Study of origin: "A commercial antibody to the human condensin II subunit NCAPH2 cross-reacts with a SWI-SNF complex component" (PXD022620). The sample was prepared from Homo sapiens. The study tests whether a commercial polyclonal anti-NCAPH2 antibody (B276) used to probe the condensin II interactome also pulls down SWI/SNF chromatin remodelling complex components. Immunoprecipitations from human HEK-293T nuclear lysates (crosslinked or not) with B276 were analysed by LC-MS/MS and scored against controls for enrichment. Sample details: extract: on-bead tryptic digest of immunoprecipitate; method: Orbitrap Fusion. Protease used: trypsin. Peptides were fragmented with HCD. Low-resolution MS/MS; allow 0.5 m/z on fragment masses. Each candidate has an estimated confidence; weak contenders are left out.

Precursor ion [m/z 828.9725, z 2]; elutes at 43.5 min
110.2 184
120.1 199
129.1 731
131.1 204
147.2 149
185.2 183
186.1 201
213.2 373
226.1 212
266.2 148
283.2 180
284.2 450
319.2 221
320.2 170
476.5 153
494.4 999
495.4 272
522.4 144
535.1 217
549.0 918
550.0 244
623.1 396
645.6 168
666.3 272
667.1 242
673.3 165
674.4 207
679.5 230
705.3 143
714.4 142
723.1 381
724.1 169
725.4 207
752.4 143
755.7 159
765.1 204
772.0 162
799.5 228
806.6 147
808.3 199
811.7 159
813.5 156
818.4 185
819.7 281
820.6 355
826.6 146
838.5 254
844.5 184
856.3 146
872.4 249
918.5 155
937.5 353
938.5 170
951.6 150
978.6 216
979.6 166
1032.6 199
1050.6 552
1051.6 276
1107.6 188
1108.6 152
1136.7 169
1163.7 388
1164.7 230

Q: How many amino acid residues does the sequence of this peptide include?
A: Peptide length = 14 residues.

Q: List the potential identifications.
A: LVISHEEELIPLHK, 99%

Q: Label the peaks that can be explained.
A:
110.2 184 imm. H
120.1 199 none
129.1 731 y1-H2O
131.1 204 none
147.2 149 y1
185.2 183 a2
186.1 201 none
213.2 373 b2
226.1 212 none
266.2 148 y2-H2O
283.2 180 none
284.2 450 y2
319.2 221 none
320.2 170 none
476.5 153 none
494.4 999 y4
495.4 272 y4 isotope
522.4 144 a5
535.1 217 none
549.0 918 none
550.0 244 none
623.1 396 y10++
645.6 168 none
666.3 272 none
667.1 242 none
673.3 165 none
674.4 207 none
679.5 230 b6
705.3 143 none
714.4 142 none
723.1 381 y12++
724.1 169 none
725.4 207 none
752.4 143 none
755.7 159 none
765.1 204 none
772.0 162 none
799.5 228 none
806.6 147 none
808.3 199 none
811.7 159 none
813.5 156 none
818.4 185 none
819.7 281 none
820.6 355 none
826.6 146 none
838.5 254 none
844.5 184 none
856.3 146 none
872.4 249 none
918.5 155 none
937.5 353 b8
938.5 170 b8 isotope
951.6 150 none
978.6 216 y8
979.6 166 y8 isotope
1032.6 199 b9-H2O
1050.6 552 b9
1051.6 276 b9 isotope
1107.6 188 y9
1108.6 152 y9 isotope
1136.7 169 none
1163.7 388 b10
1164.7 230 b10 isotope

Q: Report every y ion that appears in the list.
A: y1, y2, y4, y8, y9, y10 and y12.

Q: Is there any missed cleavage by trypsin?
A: Missed sites: 0.

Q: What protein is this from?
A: Chromodomain-helicase-DNA-binding protein 1 (CHD1, O14646), residues 1213 to 1226.